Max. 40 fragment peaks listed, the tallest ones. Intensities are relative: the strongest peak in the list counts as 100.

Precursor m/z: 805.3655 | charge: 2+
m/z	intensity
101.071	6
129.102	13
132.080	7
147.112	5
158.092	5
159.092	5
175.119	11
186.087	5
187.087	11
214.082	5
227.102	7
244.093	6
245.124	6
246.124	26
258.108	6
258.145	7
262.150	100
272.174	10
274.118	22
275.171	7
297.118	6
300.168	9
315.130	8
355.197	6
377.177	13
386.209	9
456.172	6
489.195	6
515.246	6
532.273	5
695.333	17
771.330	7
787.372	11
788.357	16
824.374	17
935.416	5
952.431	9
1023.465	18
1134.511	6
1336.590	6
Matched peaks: y_1 at 147.112; y_2 at 275.171; y_4 at 532.273; y_5 at 695.333; y_6 at 824.374; y_7 at 952.431; y_8 at 1023.465; y_11 at 1336.590; b_2 at 274.118; y_1-18 at 129.102; y_2-17 at 258.145; y_3-18 at 386.209; y_4-17 at 515.246; y_7-17 at 935.416; y_9-17 at 1134.511; a_2 at 246.124; immonium Q at 101.071; immonium W at 159.092
Proposed sequence: SWGQQAQEYQEQK, near certain
PTMs: none
Matched intensity: 41%
Backbone bonds with an ion: 8 of 12
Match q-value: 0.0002
Neutral mass: 1608.716 Da
Residues the ladder does not order: S1-W2, G3-Q5, Q10-E11

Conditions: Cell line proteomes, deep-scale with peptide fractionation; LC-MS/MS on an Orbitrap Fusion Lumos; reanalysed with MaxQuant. Digestion enzyme: trypsin. MS instrument: Orbitrap Fusion Lumos.